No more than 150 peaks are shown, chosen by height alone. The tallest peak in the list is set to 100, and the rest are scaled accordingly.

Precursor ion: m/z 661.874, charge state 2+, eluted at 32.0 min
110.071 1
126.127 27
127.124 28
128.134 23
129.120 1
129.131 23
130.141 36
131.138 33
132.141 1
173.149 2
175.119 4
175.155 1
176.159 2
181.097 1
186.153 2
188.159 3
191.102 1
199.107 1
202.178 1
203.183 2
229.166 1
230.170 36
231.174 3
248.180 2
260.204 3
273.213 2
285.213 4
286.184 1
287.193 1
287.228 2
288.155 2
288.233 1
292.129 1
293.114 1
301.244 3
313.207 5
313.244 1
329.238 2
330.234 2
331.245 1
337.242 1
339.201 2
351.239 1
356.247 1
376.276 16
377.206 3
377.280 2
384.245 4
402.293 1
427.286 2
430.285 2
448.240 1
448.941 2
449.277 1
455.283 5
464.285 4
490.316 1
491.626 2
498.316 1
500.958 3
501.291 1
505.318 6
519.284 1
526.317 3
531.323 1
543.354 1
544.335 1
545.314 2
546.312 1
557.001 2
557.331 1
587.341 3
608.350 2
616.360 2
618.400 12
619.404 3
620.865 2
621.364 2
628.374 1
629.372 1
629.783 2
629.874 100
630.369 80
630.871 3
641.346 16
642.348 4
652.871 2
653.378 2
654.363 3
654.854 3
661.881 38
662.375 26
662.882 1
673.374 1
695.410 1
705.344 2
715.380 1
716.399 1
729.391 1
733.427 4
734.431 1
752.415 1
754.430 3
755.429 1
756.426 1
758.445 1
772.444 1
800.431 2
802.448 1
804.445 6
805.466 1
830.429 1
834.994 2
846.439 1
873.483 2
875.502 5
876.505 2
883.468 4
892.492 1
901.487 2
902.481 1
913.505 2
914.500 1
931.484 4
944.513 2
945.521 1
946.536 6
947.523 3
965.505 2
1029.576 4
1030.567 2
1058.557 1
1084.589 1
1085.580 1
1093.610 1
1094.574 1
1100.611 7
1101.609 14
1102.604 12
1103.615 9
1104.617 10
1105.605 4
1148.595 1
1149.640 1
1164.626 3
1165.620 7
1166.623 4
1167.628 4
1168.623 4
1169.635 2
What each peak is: tag reporter at 126.13, tag reporter at 127.12, tag reporter at 128.13, tag reporter at 129.13, tag reporter at 130.14, tag reporter at 131.14, tag reporter isotope at 132.14, tag ion at 230.17, tag ion isotope at 231.17, y(1)+ at 376.28, b(1)+ at 377.21, y(1)+ isotope at 377.28, b(2)-CH4SO+ at 384.25, b(2)+ at 448.24, b(3)-CH4SO+ at 455.28, y(2)+ at 505.32, b(3)+ at 519.28, b(4)-CH4SO+ at 526.32, y(3)+ at 618.40, y(3)+ isotope at 619.40, precursor-CH4SO++ at 629.87, b(5)-CH4SO+ at 641.35, b(5)-CH4SO+ isotope at 642.35, precursor-H2O++ at 652.87, precursor-H2O++ isotope at 653.38, b(5)+ at 705.34, y(4)-NH3+ at 716.40, y(4)+ at 733.43, y(4)+ isotope at 734.43, b(6)-CH4SO+ at 754.43, b(6)-CH4SO+ isotope at 755.43, b(6)-CH4SO+ 2nd isotope at 756.43, y(6)+ at 875.50, y(6)+ isotope at 876.51, b(7)-CH4SO+ at 883.47, y(7)+ at 946.54
Best match: [TMT6plex]-M[Oxidation]AAADIEK[TMT6plex]
Conf.: high, 90%
Modifications: a TMT 6/10/11-plex tag on the N-terminus, oxidation on M1 and a TMT 6/10/11-plex tag on K8 | Chemical formula: C51[13C]8H101N11[15N]2O18S | Share of listed intensity explained: 51% | Source protein: Malignant T-cell-amplified sequence 2 (Mcts2, Q9CQ21) | Species: Mus musculus | Measured neutral mass: 1321.733 Da | Order taken from the database: none

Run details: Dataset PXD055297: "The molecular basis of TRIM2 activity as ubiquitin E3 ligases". Organisms in this study: Homo sapiens and Mus musculus. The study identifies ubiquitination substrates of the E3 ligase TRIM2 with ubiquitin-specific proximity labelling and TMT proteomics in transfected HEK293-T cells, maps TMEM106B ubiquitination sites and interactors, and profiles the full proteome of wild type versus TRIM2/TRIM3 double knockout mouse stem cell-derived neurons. Protein digestion was performed with trypsin. The fragments were produced by HCD.